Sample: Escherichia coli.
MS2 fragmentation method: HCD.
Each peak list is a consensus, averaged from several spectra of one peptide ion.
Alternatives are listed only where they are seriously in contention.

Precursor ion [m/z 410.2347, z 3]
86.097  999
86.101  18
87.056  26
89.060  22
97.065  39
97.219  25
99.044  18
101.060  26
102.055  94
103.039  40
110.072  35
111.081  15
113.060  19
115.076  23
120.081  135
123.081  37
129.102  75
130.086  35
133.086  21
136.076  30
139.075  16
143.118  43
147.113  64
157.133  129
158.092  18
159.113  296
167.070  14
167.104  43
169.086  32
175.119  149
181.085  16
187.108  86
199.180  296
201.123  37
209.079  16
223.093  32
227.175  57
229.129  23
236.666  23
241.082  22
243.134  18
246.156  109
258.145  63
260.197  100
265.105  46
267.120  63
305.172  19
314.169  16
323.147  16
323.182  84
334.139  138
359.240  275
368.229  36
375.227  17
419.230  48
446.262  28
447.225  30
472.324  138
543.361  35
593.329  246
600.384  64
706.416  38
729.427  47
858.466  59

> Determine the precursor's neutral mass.
1227.682 Da, obtained as 3 × (m/z − 1.00728).

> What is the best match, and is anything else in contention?
SVALEEGAILAR (0.99)

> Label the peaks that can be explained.
86.097 immonium L/I, 102.055 immonium E, 158.092 y1-NH3+, 159.113 a2+, 175.119 y1+, 187.108 b2+, 199.180 int. IL-CO, 227.175 int. IL, 229.129 y2-NH3+, 236.666 y4++, 243.134 int. LE, 246.156 y2+, 258.145 b3+, 314.169 int. ALE, 359.240 y3+, 472.324 y4+, 543.361 y5+, 600.384 y6+, 729.427 y7+, 858.466 y8+

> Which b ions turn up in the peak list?
b2 and b3.